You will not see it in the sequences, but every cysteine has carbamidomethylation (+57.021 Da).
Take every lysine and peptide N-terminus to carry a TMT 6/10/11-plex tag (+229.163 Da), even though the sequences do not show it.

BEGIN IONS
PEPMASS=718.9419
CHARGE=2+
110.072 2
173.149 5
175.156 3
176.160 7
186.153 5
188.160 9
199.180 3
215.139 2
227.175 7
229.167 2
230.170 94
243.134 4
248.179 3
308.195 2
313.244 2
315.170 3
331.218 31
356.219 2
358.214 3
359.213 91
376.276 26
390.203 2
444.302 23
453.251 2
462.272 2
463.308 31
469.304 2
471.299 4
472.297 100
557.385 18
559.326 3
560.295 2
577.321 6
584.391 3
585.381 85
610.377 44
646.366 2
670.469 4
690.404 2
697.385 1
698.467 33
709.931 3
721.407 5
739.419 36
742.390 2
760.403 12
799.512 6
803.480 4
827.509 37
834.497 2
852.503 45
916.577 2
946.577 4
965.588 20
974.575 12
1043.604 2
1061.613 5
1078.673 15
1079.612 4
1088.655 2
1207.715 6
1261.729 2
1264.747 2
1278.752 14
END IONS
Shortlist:
* ELIIEFSK - confident, 99%
Modified residues: only the fixed ones
Calculated monoisotopic mass: 1435.8692 Da
Explained intensity: 87%
Backbone bonds with an ion: 7 of 7
Order not shown by the fragments: none
Marked peaks: 199.180: int. LI-CO, 215.139: int. IE-CO, 227.175: int. LI, 230.170: tag ion, 243.134: int. IE, 331.218: a1, 356.219: int. IIE, 359.213: b1, 376.276: y1, 390.203: int. IEF, 444.302: a2, 463.308: y2, 469.304: int. LIIE, 472.297: b2, 557.385: a3, 585.381: b3, 610.377: y3, 670.469: a4, 698.467: b4, 709.931: parent-H2O++, 721.407: y4-H2O, 739.419: y4, 799.512: a5, 827.509: b5, 834.497: y5-H2O, 852.503: y5, 946.577: a6, 965.588: y6, 974.575: b6, 1043.604: b7-H2O, 1061.613: b7, 1078.673: y7

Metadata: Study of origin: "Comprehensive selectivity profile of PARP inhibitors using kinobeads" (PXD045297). The origin of the sample is Homo sapiens. The sample: material: lysate mix of HEK293, K-562, HepG2 cells and placenta; method: kinobeads pull-down, TMT labelled. Proteolysis was carried out with trypsin.